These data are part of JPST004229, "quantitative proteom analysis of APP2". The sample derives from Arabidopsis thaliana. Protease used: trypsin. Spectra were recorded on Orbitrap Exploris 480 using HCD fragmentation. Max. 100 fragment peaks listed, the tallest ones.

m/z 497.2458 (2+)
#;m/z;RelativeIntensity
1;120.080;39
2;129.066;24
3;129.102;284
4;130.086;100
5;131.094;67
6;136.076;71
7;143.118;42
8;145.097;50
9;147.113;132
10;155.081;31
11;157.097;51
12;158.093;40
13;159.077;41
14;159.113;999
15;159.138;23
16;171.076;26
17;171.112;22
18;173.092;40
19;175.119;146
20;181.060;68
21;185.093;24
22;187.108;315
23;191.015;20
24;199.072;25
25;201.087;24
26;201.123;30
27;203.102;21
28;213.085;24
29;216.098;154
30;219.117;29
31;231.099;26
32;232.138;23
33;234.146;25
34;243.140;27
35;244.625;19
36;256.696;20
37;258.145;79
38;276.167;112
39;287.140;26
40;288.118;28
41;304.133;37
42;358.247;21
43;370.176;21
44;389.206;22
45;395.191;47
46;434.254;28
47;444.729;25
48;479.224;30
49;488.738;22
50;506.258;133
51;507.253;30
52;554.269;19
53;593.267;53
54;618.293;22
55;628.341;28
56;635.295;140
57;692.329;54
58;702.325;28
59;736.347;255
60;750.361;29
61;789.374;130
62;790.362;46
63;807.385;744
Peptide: SVATETETR
Confidence: 99%
Could also be: none found
PTMs: none | Elemental formula: C39H68N12O18 | Share of listed intensity explained: 66% | Bond coverage: 6 of 8 | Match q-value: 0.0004 | Precursor neutral mass: 992.477 Da | Order not shown by the fragments: S1-V2, T6-E7
Annotated peaks: internal VA-CO 143.118, internal AT-CO 145.097, internal AT-H2O 155.081, y1-NH3 158.093, a2 159.113, internal VA 171.112, internal AT 173.092, y1 175.119, b2 187.108, internal TE-CO 203.102, internal TE-H2O 213.085, internal TE 231.099, y4-H2O++ 244.625, b3 258.145, y2 276.167, y7-H2O++ 395.191, y8-H2O++ 444.729, y4 506.258, y5 635.295, y6 736.347, y7-H2O 789.374, y7-NH3 790.362, y7 807.385